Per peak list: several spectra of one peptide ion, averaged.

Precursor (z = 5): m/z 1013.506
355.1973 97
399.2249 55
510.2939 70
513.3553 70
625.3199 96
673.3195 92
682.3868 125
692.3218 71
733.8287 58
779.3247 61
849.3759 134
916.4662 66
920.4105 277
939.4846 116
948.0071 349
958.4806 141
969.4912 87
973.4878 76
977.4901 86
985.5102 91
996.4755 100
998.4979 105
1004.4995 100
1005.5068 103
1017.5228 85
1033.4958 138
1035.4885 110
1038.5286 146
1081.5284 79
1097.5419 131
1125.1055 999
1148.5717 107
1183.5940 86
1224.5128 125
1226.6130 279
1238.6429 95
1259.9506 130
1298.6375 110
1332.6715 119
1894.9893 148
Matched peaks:
849.3759 → y8
920.4105 → y9
1033.4958 → y10
973.4878 → y18^2
673.3195 → b6
1894.9893 → b36^2
Rank 1: FEPEAVINVATLTGAC[+57.0215]VIALGHHITGLM[+15.9949]AN[+0.9840]HN[+0.9840]PLAHELIAASEQSGDR (very low); or FEPEAVIN[+0.9840]VATLTGAC[+57.0215]VIALGHHITGLM[+15.9949]ANHN[+0.9840]PLAHELIAASEQSGDR (very low); or FEPEAVIN[+0.9840]VATLTGAC[+57.0215]VIALGHHITGLM[+15.9949]AN[+0.9840]HNPLAHELIAASEQSGDR (very low)

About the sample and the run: The sample was sourced from Escherichia coli. The spectra were recorded with HCD fragmentation.